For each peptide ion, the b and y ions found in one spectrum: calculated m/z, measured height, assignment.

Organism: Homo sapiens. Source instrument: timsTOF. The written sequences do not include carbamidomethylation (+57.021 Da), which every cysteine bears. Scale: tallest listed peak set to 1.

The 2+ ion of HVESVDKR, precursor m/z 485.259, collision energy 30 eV
303.214  0.391 [y2],
366.177  0.338 [b3],
418.241  0.222 [y3],
604.341  0.671 [y5],
667.305  0.145 [b6],
733.384  1.000 [y6],
832.452  0.744 [y7]

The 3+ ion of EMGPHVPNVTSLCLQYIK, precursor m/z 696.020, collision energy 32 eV
481.232  0.469 [b9^2+],
531.755  0.496 [b10^2+],
551.319  0.522 [y4],
631.814  0.820 [b12^2+],
651.292  0.532 [b6],
664.403  0.504 [y5],
824.433  1.000 [y6],
862.388  0.694 [b8],
961.456  0.369 [b9],
1024.550  0.099 [y8],
1062.504  0.342 [b10]

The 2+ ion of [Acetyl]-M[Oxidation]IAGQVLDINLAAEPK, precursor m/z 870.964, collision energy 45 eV
373.208  0.768 [y3],
444.245  0.964 [y4],
515.282  0.616 [y5],
628.366  0.919 [y6],
742.409  0.607 [y7],
855.493  0.581 [y8],
970.520  0.598 [y9],
1083.604  1.000 [y10],
1182.673  0.179 [y11]